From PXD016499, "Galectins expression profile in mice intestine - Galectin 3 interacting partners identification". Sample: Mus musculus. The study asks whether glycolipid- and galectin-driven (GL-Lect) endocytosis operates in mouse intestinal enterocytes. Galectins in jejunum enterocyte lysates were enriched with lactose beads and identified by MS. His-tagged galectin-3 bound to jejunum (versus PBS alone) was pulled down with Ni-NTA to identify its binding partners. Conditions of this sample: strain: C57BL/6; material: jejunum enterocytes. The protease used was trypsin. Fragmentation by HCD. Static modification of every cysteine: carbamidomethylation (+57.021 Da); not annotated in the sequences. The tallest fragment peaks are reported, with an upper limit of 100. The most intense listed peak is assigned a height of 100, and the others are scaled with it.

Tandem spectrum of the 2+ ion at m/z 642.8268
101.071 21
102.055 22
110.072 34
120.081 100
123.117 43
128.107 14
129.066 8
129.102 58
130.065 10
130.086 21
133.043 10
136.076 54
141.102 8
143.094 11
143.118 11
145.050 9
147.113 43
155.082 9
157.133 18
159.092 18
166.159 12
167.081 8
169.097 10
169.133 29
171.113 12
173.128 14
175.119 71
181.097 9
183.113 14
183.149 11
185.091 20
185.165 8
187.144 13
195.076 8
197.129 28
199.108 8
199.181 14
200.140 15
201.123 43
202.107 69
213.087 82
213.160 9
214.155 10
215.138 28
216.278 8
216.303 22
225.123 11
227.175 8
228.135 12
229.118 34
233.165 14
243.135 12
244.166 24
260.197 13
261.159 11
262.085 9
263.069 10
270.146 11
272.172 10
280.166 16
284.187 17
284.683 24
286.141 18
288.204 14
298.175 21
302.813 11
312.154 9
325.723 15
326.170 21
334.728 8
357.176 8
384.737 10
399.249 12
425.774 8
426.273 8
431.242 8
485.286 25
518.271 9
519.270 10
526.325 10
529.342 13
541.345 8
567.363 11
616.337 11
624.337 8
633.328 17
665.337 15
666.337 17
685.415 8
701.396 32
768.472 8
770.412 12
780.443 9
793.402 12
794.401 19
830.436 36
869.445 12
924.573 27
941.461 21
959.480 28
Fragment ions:
213.087 b2
175.119 y1
830.436 y7
701.396 y6
959.480 y8
102.055 immonium E
298.175 a3
326.170 b3
941.461 y8-H2O
101.071 immonium Q
185.091 a2
288.204 y2
529.342 y4
195.076 b2-H2O
Match: [Delta:H(2)C(2)]-EGLEEGDQILR (confidence 85%)
Matched intensity: 22% | Bond coverage: 7 of 10 | Protein match: Tight junction protein 1 (Tjp1, P39447) | Observed mass: 1283.639 Da